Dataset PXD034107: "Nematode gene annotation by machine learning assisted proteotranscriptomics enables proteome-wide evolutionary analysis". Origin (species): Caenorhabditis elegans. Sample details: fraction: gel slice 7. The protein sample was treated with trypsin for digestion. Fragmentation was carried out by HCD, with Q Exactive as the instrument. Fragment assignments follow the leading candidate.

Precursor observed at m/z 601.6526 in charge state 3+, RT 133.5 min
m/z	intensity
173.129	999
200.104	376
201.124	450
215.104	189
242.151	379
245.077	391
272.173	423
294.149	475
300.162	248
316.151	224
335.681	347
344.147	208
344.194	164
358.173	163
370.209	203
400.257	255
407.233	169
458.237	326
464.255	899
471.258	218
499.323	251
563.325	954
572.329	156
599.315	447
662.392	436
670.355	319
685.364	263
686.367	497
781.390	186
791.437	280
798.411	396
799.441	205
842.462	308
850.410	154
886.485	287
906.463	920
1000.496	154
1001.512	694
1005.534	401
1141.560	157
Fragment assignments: 294.15 [y2 +M[Oxidation]K], 407.23 [y3 +I], 464.26 [y4 +G], 563.33 [y5 +V], 662.39 [y6 +V], 791.44 [y7 +E], 906.46 [y8 +D], 1005.53 [y9 +V], 242.15 [b2 +LQ], 370.21 [b3 +Q], 471.26 [b4 +T], 599.32 [b5 +Q], 670.36 [b6 +A], 798.41 [b7 +Q], 1141.56 [b10 +VDE], 400.26 [y4-CH4SO], 499.32 [y5-CH4SO], 842.46 [y8-CH4SO], 200.10 [internal QA], 215.10 [internal VD], 245.08 [internal DE], 344.15 [internal VDE], 358.17 [internal QQT]
Best candidate: LQQTQAQVDEVVGIM[Oxidation]K
Confidence: almost certain, 99%
Molecular formula: C76H131N21O27S; Calculated mass: 1801.9244 Da; Precursor error: +6.4 ppm; Intensity explained: 60%; Bond coverage: 13 of 15; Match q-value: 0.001; Measured neutral mass: 1801.936 Da; Residues the ladder does not order: L1-Q2, M15-K16